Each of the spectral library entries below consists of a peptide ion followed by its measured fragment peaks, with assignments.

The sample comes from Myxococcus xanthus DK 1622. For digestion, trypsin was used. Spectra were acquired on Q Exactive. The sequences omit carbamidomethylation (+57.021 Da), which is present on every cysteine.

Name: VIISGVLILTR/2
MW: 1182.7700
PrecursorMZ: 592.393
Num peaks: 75
84.045 5
84.082 7
86.097 100 immonium L/I
97.217 1
101.071 3
102.056 4
104.054 4
110.072 19
112.088 2 immonium R-17
115.087 2
120.081 22
129.103 24
130.065 2
131.082 5
133.497 1
136.076 5
137.071 2
143.118 2
147.113 2
155.082 7
157.134 1
159.077 2
159.092 2
169.133 2
171.113 2
173.094 1
173.129 11 IS-28 internal
175.119 15 y1
183.148 1
185.092 1
185.165 71 a2
187.142 1
195.088 1
197.128 2
199.181 6 II-28 internal
201.107 1
201.123 8 IS internal
213.088 2
213.160 47 b2
217.135 6
219.149 2
227.175 2 II internal
228.135 1
230.114 1
233.165 2
244.128 2 SGV internal
245.129 4
258.145 2 ISG internal
268.166 2
276.167 2 y2
295.141 2
307.186 2
314.206 2 IIS internal
323.136 4
326.246 1 b3
329.216 2
339.203 2
357.214 5 ISGV internal
363.128 1
380.157 21
389.250 4 y3
465.248 1
470.301 4 b5
473.234 1
479.264 1
502.335 6 y4
560.318 2
613.368 5
615.418 11 y5
714.486 2 y6
771.512 16 y7
840.523 1 y8-18
858.541 47 y8
971.624 52 y9
1098.556 2
Confidence: 0.99